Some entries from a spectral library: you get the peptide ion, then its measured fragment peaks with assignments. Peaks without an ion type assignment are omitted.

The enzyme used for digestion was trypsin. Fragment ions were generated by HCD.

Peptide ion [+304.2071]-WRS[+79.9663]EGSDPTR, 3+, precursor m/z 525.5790
158.09 | 2 = y1-NH3+
175.12 | 17 = y1+
305.21 | 2 = cleaved tag
324.20 | 7 = b2++
355.21 | 4 = y3-H2O+
356.19 | 5 = y3-NH3+
358.71 | 7 = b3-H3PO4++
373.22 | 100 = y3+
407.70 | 4 = b3++
423.23 | 5 = b4-H3PO4++
488.24 | 2 = y4+
491.29 | 3 = b1+
492.92 | 65 = precursor-H3PO4+++
519.57 | 5 = precursor-H2O+++
519.91 | 5 = precursor-H2O+++ 13C
535.24 | 2 = b6-H2O++
552.77 | 49 = b7-H3PO4++
575.27 | 2 = y5+
592.75 | 7 = b7-H2O++
601.30 | 4 = b8-H3PO4++
601.76 | 30 = b7++
632.30 | 9 = y6+
651.82 | 2 = b9-H3PO4++
761.34 | 5 = y7+
830.36 | 4 = y8-H3PO4+
Certainty: 0.99

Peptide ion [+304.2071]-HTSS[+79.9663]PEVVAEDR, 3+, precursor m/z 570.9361
110.07 | 9 = imm H
175.12 | 50 = y1+
199.11 | 9 = internal-PE-CO
221.64 | 34 = b1++
227.10 | 18 = internal-PE
263.16 | 12 = b2-H2O++
272.16 | 20 = b2++
290.14 | 33 = y2+
305.21 | 15 = cleaved tag
306.67 | 11 = b3-H2O++
326.17 | 12 = internal-PEV
350.19 | 35 = b4-H3PO4++
414.28 | 18 = a1+
419.19 | 13 = y3+
442.27 | 75 = b1+
457.73 | 16 = y8++
490.22 | 73 = y4+
492.24 | 12 = y9-H3PO4++
512.22 | 23 = b6++
525.31 | 8 = b2-H2O+
543.32 | 37 = b2+
589.29 | 100 = y5+
630.35 | 9 = b3+
688.36 | 94 = y6+
699.37 | 43 = b4-H3PO4+
799.39 | 17 = y7-H2O+
817.40 | 33 = y7+
914.45 | 53 = y8+
983.47 | 15 = y9-H3PO4+
Certainty: 0.98